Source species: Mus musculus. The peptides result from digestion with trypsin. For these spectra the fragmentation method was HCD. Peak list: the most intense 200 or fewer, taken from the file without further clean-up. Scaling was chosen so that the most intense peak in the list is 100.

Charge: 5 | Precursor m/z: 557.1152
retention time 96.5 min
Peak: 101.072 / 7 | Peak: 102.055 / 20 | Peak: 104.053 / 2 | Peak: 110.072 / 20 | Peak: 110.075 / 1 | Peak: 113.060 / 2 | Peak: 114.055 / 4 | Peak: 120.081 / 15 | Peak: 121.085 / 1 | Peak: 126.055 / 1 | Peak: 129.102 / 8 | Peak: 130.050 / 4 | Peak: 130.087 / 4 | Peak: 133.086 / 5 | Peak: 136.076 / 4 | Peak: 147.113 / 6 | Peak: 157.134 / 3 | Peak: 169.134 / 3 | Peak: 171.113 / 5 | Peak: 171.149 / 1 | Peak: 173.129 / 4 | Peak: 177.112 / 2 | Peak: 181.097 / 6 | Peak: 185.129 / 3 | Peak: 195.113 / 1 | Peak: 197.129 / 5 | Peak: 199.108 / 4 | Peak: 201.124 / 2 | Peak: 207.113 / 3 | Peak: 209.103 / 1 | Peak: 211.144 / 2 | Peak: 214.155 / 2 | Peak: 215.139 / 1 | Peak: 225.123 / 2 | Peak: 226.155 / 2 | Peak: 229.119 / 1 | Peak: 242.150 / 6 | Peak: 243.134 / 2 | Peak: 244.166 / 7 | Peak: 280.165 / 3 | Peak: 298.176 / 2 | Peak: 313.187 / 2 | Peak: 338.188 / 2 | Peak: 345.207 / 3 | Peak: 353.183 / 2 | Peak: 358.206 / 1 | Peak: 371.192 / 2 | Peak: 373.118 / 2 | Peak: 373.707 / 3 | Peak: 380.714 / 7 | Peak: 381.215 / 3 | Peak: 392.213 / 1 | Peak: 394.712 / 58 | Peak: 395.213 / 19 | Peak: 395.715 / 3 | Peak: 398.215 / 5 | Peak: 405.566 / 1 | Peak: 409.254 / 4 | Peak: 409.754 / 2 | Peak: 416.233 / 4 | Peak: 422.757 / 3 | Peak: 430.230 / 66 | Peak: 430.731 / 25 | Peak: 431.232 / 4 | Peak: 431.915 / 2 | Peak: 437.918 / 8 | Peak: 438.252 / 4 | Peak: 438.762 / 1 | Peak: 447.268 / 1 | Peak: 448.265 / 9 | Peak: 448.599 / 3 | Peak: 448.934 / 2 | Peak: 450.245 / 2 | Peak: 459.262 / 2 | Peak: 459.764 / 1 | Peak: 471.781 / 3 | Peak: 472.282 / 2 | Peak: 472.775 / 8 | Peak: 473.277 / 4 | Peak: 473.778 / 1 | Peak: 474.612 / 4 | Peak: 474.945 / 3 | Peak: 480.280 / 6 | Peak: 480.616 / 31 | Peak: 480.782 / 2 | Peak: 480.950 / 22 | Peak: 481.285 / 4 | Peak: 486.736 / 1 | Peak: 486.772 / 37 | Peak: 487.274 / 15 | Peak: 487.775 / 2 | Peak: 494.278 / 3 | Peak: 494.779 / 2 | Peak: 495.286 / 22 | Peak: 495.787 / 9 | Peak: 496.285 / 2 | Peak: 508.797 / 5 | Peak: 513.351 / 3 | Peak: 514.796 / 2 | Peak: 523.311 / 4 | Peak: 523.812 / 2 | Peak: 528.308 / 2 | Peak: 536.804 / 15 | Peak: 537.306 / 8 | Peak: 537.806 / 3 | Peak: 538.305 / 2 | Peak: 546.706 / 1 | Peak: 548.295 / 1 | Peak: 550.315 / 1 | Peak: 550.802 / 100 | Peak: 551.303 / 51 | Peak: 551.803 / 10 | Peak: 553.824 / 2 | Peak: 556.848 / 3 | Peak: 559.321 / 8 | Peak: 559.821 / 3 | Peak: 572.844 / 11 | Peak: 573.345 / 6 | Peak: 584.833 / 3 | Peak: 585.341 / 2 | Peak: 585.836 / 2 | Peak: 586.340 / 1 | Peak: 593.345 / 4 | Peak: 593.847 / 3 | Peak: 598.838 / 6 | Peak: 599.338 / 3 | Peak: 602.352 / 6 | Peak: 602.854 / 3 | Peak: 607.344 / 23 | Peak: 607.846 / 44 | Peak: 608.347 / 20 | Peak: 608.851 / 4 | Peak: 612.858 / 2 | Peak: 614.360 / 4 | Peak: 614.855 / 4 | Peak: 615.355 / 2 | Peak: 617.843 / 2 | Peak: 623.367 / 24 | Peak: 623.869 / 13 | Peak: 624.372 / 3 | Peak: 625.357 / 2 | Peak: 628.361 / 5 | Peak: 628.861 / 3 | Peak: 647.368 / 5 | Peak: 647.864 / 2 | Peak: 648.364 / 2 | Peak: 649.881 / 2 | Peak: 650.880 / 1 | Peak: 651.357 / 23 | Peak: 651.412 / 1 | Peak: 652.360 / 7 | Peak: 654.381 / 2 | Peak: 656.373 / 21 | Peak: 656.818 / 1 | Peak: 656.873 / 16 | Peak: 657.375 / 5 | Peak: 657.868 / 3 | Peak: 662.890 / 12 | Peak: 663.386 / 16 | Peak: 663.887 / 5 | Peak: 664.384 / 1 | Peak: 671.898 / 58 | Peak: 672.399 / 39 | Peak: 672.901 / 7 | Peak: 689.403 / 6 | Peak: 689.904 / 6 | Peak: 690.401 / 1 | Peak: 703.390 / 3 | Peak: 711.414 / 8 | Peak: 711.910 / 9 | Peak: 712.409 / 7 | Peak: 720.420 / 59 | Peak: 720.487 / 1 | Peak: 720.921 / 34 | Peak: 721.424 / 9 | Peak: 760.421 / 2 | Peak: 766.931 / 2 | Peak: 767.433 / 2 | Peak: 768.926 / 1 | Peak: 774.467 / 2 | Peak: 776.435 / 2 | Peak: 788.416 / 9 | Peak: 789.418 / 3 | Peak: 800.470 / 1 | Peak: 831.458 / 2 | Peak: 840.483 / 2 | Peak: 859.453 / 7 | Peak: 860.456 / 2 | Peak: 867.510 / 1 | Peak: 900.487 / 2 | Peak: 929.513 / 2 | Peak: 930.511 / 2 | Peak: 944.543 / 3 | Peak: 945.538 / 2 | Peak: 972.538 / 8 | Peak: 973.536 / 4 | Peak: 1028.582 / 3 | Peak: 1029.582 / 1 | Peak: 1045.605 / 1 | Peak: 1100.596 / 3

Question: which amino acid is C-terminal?
Lysine (K).

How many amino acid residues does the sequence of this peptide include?
Number of residues: 26.

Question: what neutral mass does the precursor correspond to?
Using (m/z − 1.00728) × 5, the mass is 2780.540 Da.

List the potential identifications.
[+42.0106]-AGARPGVHALQLEPPTVVETLRRGSK (0.99)

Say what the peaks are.
Q immonium	101.072
E immonium	102.055
H immonium	110.072
b(1)	114.055
y(1)-18	129.102
y(1)-17	130.087
y(1)	147.113
int AL-28	157.134
int PT-28	171.113
int TV-28	173.129
int PT-18	181.097
int AL	185.129
int PP	195.113
int TL-18	197.129
int PT	199.108
int TV	201.124
int HA	209.103
int LQ-28	214.155
int TL	215.139
int LE-18	225.123
int VE	229.119
int LQ	242.150
int LE	243.134
int PTV-18	280.165
int PTV	298.176
int ALQ	313.187
int QLE-18	353.183
int QLE	371.192
b(8)^2	394.712
b(8)^2 isotope	395.213
b(8)^2 2nd isotope	395.715
b(4)	398.215
y(7)^2	409.254
y(7)^2 isotope	409.754
b(9)^2	430.230
b(9)^2 isotope	430.731
b(9)^2 2nd isotope	431.232
y(4)	447.268
y(12)^3	448.265
y(12)^3 isotope	448.599
y(12)^3 2nd isotope	448.934
int HALQ	450.245
y(13)^3	480.616
y(13)^3 isotope	480.950
y(13)^3 2nd isotope	481.285
b(10)^2	486.772
b(10)^2 isotope	487.274
b(10)^2 2nd isotope	487.775
y(9)-17^2	514.796
y(9)^2	523.311
y(9)^2 isotope	523.812
b(11)^2	550.802
b(11)^2 isotope	551.303
b(11)^2 2nd isotope	551.803
y(10)^2	572.844
y(10)^2 isotope	573.345
b(12)^2	607.344
y(11)-18^2	614.360
y(11)^2	623.367
y(11)^2 isotope	623.869
y(11)^2 2nd isotope	624.372
b(7)	651.357
b(7) isotope	652.360
y(12)-18^2	662.890
y(12)-17^2	663.386
y(12)-17^2 isotope	663.887
y(12)-17^2 2nd isotope	664.384
y(12)^2	671.898
y(12)^2 isotope	672.399
y(12)^2 2nd isotope	672.901
y(13)-18^2	711.414
y(13)-17^2	711.910
y(13)-17^2 isotope	712.409
y(13)^2	720.420
y(13)^2 isotope	720.921
y(13)^2 2nd isotope	721.424
a(8)	760.421
y(14)-17^2	776.435
b(8)	788.416
b(8) isotope	789.418
y(7)-17	800.470
a(9)	831.458
b(9)	859.453
b(9) isotope	860.456
y(8)-17	929.513
y(8)-17 isotope	930.511
a(10)	944.543
b(10)	972.538
b(10) isotope	973.536
y(9)-17	1028.582
y(9)-17 isotope	1029.582
y(9)	1045.605
b(11)	1100.596